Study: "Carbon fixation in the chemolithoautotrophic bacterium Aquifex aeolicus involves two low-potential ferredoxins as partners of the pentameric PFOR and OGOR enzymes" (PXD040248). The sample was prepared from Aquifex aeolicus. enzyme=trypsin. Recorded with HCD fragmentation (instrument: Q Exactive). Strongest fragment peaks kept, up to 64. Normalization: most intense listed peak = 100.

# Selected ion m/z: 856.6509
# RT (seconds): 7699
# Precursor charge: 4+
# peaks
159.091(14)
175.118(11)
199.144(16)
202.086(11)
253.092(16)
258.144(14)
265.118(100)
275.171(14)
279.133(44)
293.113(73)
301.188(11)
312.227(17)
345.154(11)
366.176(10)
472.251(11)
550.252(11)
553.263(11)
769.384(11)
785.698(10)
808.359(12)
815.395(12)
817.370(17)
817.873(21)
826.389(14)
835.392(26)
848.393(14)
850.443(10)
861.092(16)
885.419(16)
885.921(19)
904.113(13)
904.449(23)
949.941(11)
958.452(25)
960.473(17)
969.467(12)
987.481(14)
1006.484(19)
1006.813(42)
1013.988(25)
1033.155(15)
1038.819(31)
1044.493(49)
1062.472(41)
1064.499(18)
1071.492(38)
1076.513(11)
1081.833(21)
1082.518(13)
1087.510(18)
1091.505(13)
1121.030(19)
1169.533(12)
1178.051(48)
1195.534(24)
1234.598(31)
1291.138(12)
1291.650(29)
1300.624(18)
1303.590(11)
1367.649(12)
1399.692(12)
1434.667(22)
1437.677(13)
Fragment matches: 175.12 = y1 +R | 1195.53 = y10 | 885.42 = y15++ | 949.94 = y16++ +E | 1013.99 = y17++ +K | 1071.49 = y18++ +D | 1121.03 = y19++ +V | 1178.05 = y20++ +N | 785.70 = y20+++ | 1234.60 = y21++ +I | 1291.14 = y22++ +L | 861.09 = y22+++ | 904.11 = y23+++ +E | 958.45 = y24+++ +Y | 987.48 = y25+++ +S | 1006.48 = y26+++ +G | 1044.49 = y27+++ +N | 1087.51 = y28+++ +E | 293.11 = b2 +YE | 848.39 = y14-NH3++ | 1169.53 = y20-NH3++ | 265.12 = a2 | 258.14 = int. KE | 345.15 = int. TGW | 159.09 = imm. W | 885.92 = y15++ isotope | 904.45 = y23+++ isotope | 1006.81 = y26+++ isotope | 1291.65 = y22++ isotope
Rank 1: YENGSYELINVDKEGFVRDPETGEYTGWR
Posterior probability: 99%
Modifications: none
Monoisotopic mass: 3422.5691 Da
Mass error: +1.6 ppm
Backbone bonds with an ion: 16 of 28
From protein: Uncharacterized lipoprotein aq_1262 (aq_1262, O67301)
Precursor neutral mass: 3422.574 Da
Residues the ladder does not order: G15-D19, P20-W28